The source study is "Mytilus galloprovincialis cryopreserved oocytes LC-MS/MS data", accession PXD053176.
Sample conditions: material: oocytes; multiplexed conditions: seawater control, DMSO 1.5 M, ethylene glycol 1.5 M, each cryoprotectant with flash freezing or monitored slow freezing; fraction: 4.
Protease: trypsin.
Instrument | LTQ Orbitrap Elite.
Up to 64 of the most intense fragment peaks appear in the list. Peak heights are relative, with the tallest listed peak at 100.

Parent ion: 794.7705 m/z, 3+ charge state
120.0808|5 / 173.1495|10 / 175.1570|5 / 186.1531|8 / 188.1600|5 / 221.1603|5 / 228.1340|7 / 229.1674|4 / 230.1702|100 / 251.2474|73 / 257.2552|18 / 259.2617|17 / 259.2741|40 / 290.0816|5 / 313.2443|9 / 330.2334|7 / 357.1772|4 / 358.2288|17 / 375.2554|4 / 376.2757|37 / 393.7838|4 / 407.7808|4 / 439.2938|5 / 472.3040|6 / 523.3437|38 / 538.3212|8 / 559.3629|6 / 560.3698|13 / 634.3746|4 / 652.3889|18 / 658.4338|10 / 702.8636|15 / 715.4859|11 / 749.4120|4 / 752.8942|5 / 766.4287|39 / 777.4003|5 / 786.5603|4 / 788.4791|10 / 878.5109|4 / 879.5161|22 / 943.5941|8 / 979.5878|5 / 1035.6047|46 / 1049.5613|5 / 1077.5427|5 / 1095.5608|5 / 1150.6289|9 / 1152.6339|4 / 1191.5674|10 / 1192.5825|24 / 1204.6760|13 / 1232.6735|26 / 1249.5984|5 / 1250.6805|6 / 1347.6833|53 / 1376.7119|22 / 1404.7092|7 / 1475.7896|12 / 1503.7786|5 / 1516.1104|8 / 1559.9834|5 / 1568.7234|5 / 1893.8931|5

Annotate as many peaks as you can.
376.2757 → y1 +K[TMT6plex]
523.3437 → y2 +F
652.3889 → y3 +E
766.4287 → y4 +N
879.5161 → y5 +L
1035.6047 → y7 +GV
1150.6289 → y8 +N[Deamidated]
1568.7234 → y11 +EC[Carbamidomethyl]E
358.2288 → b1 +[TMT6plex]-Q
715.4859 → b2 +K[TMT6plex]
407.7808 → b3++ +V
943.5941 → b4 +E
472.3040 → b4++
1232.6735 → b6 +C[Carbamidomethyl]E
1347.6833 → b7 +N[Deamidated]
1404.7092 → b8 +G
702.8636 → b8++
1503.7786 → b9 +V
634.3746 → y3-H2O
749.4120 → y4-NH3
330.2334 → a1
786.5603 → a3
1204.6760 → a6
1475.7896 → a9
228.1340 → LN internal
290.0816 → EC[Carbamidomethyl] internal
357.1772 → LNE internal
120.0808 → immonium F
230.1702 → tag ion

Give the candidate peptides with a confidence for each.
[TMT6plex]-QK[TMT6plex]VEC[Carbamidomethyl]EN[Deamidated]GVLNEFK[TMT6plex]
Reliability: 99%
Alternatives: none in contention

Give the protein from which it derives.
Uncharacterized protein (MGAL_10B069471, A0A8B6C1E0), residues 107 to 120.

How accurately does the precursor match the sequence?
That is an error of +1.1 ppm, since the calculated m/z is 794.7696.